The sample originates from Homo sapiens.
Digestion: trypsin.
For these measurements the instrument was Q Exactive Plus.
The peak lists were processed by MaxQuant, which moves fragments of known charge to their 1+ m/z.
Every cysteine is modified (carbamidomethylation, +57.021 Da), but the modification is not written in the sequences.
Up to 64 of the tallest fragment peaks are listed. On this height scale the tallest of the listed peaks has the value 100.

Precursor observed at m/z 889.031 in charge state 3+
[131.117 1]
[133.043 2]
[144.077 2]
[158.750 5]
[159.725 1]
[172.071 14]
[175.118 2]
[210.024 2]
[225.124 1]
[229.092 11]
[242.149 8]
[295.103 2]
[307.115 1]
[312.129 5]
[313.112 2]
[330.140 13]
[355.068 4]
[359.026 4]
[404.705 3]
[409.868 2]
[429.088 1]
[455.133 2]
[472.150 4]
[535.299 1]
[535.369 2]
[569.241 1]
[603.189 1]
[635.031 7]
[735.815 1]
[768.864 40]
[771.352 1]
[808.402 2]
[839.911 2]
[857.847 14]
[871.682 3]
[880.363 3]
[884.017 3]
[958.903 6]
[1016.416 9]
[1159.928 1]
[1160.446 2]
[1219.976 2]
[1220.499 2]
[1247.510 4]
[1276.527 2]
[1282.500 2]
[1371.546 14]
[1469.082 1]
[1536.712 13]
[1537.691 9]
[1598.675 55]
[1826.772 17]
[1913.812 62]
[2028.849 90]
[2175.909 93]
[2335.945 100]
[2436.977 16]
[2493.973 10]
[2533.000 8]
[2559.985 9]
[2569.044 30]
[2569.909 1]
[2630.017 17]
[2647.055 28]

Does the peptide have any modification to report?
Negative.

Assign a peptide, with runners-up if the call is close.
1. NGGTCFDSLDGAVCQCDSGFRGER	near certain

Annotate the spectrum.
2335.945 y20
2175.909 y19
2028.849 y18
1913.812 y17
1598.675 y14
1826.772 y16
2436.977 y21
1371.546 y11
172.071 b2
330.140 b4
229.092 b3
2533.000 y23-H2O
312.129 b4-H2O
1247.510 y22^2+
404.705 y7^2+
808.402 y7
313.112 b4-NH3
175.118 y1
133.043 Imm-C(cam)
1276.527 b13-H2O
144.077 a2
735.815 y12^2+

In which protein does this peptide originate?
Protocadherin Fat 1 (FAT1, Q14517), residues 4100 to 4123.

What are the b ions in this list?
b2, b3 and b4.

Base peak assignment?
It is y20 at m/z 2335.945: the last 20 residues (CFDSLDGAVCQCDSGFRGER), charge 1+.